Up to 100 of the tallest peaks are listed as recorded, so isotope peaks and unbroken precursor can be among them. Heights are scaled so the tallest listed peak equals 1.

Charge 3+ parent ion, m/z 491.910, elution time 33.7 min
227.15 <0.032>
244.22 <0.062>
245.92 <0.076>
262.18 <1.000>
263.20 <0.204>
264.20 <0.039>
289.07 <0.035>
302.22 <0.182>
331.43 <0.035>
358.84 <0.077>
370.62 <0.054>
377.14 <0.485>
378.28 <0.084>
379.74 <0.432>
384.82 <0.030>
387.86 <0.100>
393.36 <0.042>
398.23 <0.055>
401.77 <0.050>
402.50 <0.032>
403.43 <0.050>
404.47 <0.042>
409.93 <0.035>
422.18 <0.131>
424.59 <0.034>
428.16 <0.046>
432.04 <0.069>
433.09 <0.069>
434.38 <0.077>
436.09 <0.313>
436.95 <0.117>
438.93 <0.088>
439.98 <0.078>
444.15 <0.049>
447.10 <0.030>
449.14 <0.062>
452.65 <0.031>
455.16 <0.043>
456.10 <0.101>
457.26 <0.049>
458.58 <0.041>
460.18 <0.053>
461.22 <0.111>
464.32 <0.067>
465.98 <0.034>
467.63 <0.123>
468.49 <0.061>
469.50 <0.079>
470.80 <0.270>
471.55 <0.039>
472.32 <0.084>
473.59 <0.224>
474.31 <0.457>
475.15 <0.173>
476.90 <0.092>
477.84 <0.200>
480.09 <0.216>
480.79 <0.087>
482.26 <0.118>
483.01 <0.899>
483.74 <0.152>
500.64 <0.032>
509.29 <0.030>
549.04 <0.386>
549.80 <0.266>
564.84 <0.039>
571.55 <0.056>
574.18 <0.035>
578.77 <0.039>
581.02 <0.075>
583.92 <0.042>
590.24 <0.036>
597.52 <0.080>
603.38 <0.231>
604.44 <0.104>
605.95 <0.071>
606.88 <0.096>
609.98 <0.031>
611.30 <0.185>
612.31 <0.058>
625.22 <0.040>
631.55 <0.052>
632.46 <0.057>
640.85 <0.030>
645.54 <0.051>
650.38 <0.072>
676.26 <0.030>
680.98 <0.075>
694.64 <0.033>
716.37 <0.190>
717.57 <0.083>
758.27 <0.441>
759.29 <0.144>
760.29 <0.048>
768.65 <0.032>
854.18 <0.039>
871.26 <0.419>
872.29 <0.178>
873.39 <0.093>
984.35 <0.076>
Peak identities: 262.18 is y2 +SR; 377.14 is y3 +D; 603.38 is y5 +LL; 302.22 is y5++; 716.37 is y6 +I; 611.30 is b5; 758.27 is b6 +M(ox); 379.74 is b6++; 871.26 is b7 +I; 436.09 is b7++; 984.35 is b8 +L; 549.04 is b9++ +L; 606.88 is b10++ +D; 472.32 is y4-H2O; 483.74 is b8-H2O++; 378.28 is y3 isotope; 604.44 is y5 isotope; 612.31 is b5 isotope; 759.29 is b6 isotope; 872.29 is b7 isotope
Top candidate: (+26)-HGENFM(ox)ILLDSR
Probability correct: 85%
Other possibilities: other 15%
Matched intensity: 43% | Bond coverage: 6 of 11 | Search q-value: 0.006 | Organism: Bacillus subtilis | Residues whose order the peaks leave open: H1-F5, S11-R12

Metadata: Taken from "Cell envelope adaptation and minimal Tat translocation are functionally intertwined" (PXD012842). Source organism: Bacillus subtilis subsp. subtilis. The study asks whether the minimal Tat translocase TatAyCy of Bacillus subtilis recruits additional cellular proteins. TatAyCy was purified by affinity chromatography and gel filtration, and co-purified proteins in a gel band were identified by mass spectrometry. Digestion was done with trypsin. Instrument: LTQ Orbitrap (fragmentation by CID). Expect fragment mass errors of up to 0.5 m/z.